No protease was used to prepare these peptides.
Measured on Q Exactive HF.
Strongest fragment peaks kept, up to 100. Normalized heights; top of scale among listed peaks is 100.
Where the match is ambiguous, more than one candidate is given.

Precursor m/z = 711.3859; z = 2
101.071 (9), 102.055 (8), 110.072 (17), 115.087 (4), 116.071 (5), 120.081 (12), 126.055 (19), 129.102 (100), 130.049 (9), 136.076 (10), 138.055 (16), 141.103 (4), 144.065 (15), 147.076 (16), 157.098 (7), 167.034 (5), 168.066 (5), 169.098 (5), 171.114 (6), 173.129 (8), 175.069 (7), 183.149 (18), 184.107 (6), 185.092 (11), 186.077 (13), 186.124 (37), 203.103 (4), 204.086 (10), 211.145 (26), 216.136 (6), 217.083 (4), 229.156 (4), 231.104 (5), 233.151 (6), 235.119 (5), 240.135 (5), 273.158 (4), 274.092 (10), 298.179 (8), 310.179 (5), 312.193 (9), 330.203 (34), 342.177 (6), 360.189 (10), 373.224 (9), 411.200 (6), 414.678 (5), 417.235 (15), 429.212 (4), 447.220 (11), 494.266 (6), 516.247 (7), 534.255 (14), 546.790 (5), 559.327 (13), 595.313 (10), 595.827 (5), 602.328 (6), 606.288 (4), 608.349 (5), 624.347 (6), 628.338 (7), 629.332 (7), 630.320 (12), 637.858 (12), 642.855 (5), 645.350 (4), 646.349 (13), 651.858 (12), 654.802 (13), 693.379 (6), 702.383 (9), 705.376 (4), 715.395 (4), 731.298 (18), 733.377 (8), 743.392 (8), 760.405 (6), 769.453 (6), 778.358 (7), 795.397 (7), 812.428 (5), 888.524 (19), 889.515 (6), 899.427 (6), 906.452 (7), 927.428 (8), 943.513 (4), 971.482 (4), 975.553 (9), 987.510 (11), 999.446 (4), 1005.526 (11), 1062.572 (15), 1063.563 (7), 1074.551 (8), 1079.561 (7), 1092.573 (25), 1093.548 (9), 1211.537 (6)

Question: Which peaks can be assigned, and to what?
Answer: 233.151 y2 +LT; 330.203 y3 +P; 417.235 y4 +S; 888.524 y8; 975.553 y9 +S; 1062.572 y10 +S; 624.347 y12^2 +GK; 175.069 b2 +SS; 360.189 b4 +GK; 447.220 b5 +S; 534.255 b6 +S; 778.358 b8 +PF; 906.452 b9 +K; 1005.526 b10 +V; 1092.573 b11 +S; 546.790 b11^2; 595.313 b12^2 +P; 651.858 b13^2 +L; 102.055 y1-H2O; 312.193 y3-H2O; 342.177 b4-H2O; 429.212 b5-H2O; 516.247 b6-H2O; 987.510 b10-H2O; 494.266 b10-H2O^2; 1074.551 b11-H2O; 642.855 b13-H2O^2; 147.076 a2; 702.383 p-H2O^2; 273.158 SGK internal; 298.179 SPL internal; 373.224 PFK internal; 559.327 PFKVS internal; 120.081 immonium F

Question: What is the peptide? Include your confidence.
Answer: SSGKSSPFKVSPLT
Assignment confidence: 0.99

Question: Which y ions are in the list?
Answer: y2, y3, y4, y8, y9, y10 and y12.

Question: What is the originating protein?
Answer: Caveolae-associated protein 2 (CAVIN2, O95810), residues 283 to 296.

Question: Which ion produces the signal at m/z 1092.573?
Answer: m/z 1092.573 is assigned as b11, that is, the first 11 residues (SSGKSSPFKVS), charge 1+.